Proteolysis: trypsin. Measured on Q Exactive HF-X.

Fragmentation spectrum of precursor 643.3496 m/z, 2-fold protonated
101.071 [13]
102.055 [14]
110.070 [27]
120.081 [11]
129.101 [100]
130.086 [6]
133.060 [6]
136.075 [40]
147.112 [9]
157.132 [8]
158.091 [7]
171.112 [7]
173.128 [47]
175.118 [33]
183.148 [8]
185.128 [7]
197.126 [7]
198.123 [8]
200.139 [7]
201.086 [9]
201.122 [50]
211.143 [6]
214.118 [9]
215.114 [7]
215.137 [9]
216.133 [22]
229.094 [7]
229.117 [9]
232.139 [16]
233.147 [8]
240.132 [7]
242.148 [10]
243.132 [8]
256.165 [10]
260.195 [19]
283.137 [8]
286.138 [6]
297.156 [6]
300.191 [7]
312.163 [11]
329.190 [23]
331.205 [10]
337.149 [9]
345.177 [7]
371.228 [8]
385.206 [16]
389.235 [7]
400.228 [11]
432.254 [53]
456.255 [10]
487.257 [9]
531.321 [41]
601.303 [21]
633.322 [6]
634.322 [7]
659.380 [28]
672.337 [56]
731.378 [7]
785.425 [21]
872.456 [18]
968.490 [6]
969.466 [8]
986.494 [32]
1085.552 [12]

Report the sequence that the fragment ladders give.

Taking the precursor at m/z 643.3496 with its charge of 2+, we get a neutral mass of 1284.685 Da.

Stepping through the y ions from the C-terminus, beginning from water plus a proton (19.018):
y1 175.118: +156.100 = R
y2 232.139: +57.021 = G
y3 329.190: +97.051 = P
y4 400.228: +71.038 = A
y5 487.257: +87.029 = S
y6 601.303: +114.046 = N
y7 672.337: +71.034 = A
y8 785.425: +113.088 = L/I
y9 872.456: +87.031 = S
y10 986.494: +114.038 = N
y11 1085.552: +99.058 = V
Subtracting the last y ion from MH+: 200.14 = an unresolved gap

The b ladder begins at 1.007 (a proton) and is read from the N-terminus:
b2 201.122: +200.115 = tentatively L/I + S, or T + V, order unknown
b3 300.191: +99.069 = V

The steps fix [200.115 Da]VNSLANSAPGR, where a mass stands for residues that they leave open. L = Leu or Ile.

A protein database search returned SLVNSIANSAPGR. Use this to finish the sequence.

SL accounts for the 200.115 gap (calc. 200.116).
Whole peptide: calculated 1284.679 Da, measured 1284.685.

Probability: 99%
Identified fragments:
158.091: y1-NH3
173.128: a2
175.118: y1
201.122: b2
215.114: y2-NH3
232.139: y2
300.191: b3
312.163: y3-NH3
329.190: y3
400.228: y4
487.257: y5
601.303: y6
672.337: y7
785.425: y8
872.456: y9
968.490: y10-H2O
969.466: y10-NH3
986.494: y10
1085.552: y11